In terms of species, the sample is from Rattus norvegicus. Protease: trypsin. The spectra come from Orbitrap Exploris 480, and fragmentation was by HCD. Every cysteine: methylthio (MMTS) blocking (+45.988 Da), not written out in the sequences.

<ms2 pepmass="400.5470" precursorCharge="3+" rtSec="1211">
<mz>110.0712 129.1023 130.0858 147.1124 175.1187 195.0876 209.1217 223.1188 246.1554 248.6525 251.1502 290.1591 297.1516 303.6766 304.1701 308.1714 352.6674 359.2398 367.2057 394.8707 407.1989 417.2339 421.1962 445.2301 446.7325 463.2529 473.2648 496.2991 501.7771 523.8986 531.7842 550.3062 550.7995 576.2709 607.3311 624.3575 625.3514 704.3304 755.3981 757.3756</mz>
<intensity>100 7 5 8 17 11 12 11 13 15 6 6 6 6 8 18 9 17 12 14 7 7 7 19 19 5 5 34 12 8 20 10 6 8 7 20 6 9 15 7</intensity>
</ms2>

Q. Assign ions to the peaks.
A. 175.12 -> y1 +R | 246.16 -> y2 +A | 359.24 -> y3 +I | 496.30 -> y4 +H | 248.65 -> y4²⁺ | 624.36 -> y5 +Q | 755.40 -> y6 +M | 446.73 -> y7²⁺ +H | 531.78 -> y9²⁺ +GI | 195.09 -> b2 +HG | 308.17 -> b3 +I | 445.23 -> b4 +H | 223.12 -> b4²⁺ | 576.27 -> b5 +M | 704.33 -> b6 +Q | 352.67 -> b6²⁺ | 421.20 -> b7²⁺ +H | 607.33 -> y5-NH3 | 304.17 -> y5-NH3²⁺ | 290.16 -> b3-H2O | 417.23 -> a4 | 394.87 -> p-NH3³⁺ | 251.15 -> int. IH | 110.07 -> imm(H)

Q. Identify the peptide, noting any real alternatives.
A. HGIHMQHIAR
Confidence: near certain
Alternatives: n/a

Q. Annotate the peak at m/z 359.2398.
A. m/z: 359.2398 | Ion: y3 | Description: the last 3 residues (IAR), charge 1+

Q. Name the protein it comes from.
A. Low molecular weight phosphotyrosine protein phosphatase (Acp1, P41498), residues 67 to 76.

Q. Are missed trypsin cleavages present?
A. No missed sites.